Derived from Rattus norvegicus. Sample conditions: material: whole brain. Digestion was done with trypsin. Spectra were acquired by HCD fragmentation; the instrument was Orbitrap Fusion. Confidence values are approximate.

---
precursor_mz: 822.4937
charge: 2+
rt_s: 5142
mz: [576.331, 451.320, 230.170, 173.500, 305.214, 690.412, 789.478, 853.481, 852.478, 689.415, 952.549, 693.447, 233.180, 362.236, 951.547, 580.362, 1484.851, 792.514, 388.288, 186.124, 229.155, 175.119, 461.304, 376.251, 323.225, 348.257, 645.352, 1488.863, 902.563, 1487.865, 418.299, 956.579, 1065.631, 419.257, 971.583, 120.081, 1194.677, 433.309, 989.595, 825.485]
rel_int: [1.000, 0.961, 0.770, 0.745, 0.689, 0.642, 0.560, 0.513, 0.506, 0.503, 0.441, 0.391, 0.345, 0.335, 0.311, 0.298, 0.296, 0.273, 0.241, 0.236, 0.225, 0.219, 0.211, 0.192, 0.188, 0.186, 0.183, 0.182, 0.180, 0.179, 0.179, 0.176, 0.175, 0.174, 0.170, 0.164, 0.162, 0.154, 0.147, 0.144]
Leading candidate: [TMTpro]-GVDLYVLEK[TMTpro]
Confidence: 99%
Share of listed intensity explained: 45%; Bond coverage: 8 of 8; Neutral mass: 1642.973 Da; Order not shown by the fragments: none
Identified fragments: {"intact tag": 305.214, "b1": 362.236, "a2": 433.309, "y1": 451.320, "b2": 461.304, "b3": 576.331, "y2": 580.362, "b4": 689.415, "y3": 693.447, "y4": 792.514, "b5": 852.478, "b5 isotope": 853.481, "b6": 951.547}